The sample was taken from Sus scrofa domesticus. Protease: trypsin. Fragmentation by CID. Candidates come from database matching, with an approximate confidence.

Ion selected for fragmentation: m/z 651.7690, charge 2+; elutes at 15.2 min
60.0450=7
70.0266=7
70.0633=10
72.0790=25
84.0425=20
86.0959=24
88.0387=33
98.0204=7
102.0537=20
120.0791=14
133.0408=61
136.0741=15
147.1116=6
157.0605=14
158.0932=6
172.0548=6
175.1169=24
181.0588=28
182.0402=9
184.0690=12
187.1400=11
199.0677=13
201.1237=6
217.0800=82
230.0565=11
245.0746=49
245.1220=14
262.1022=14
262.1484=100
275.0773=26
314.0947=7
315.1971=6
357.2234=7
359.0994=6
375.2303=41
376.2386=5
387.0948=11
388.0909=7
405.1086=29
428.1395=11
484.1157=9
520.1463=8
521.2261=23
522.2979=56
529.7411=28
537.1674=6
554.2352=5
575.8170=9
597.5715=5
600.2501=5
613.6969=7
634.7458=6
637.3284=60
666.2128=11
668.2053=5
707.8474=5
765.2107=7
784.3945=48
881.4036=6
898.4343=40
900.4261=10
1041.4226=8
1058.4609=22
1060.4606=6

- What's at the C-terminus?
  Arginine, R.

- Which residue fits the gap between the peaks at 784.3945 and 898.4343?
  The step is 114.0398; asparagine (N) has residue mass 114.0429 and matches it.

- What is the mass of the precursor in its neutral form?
  1301.523 Da, found by subtracting 1.00728 from the m/z and multiplying the difference by 2.

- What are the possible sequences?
  DEC[Carbamidomethyl]NFDFISR, 0.99

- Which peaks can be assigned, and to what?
  imm S (60.0450), imm E-H2O (84.0425), imm L/I (86.0959), a1 (88.0387), imm E (102.0537), imm F (120.0791), imm C(cam) (133.0408), y1-NH3 (158.0932), y1 (175.1169), internal-IS (201.1237), a2 (217.0800), b2 (245.0746), y2-NH3 (245.1220), y2 (262.1484), internal-C[Carbamidomethyl]N (275.0773), y3-H2O (357.2234), y3 (375.2303), b3-H2O (387.0948), b3 (405.1086), y8-NH3^2+ (521.2261), y4 (522.2979), y8^2+ (529.7411), internal-C[Carbamidomethyl]NFD (537.1674), y5 (637.3284), b5 (666.2128), y6 (784.3945), y7-NH3 (881.4036), y7 (898.4343), y8-NH3 (1041.4226), y8 (1058.4609)